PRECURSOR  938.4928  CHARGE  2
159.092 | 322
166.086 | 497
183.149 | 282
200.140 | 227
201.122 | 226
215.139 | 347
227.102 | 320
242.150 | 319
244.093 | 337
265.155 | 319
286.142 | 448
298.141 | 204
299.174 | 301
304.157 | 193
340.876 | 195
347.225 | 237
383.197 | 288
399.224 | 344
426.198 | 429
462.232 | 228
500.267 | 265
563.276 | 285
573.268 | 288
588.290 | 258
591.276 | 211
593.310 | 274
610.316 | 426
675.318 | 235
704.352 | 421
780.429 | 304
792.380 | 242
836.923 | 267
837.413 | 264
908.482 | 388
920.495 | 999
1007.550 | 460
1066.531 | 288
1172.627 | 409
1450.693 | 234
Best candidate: GVEITGFPEAQALGLQVF
Certainty: 0.90
Cleavages seen: 6 of 17
Cleavage: one end was not made by the enzyme
Residues whose order the peaks leave open: G1-E3, G6-F7, P8-Q16
Fragment matches: 166.086 y1+, 242.150 int(ALG), 265.155 y2+, 286.142 b3+, 298.141 int(PEA), 399.224 b4+, 426.198 int(PEAQ), 500.267 b5+, 610.316 int(PEAQAL), 704.352 b7+, 1172.627 y11+

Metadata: The sample analysed here came from Cricetulus griseus. Sample details: strain: CHO-K1 (monoclonal antibody producing); material: cells; medium: SFM-II; treatment: temperature shift to 31 °C. The digesting enzyme was trypsin. Data were collected with HCD fragmentation on Orbitrap Eclipse.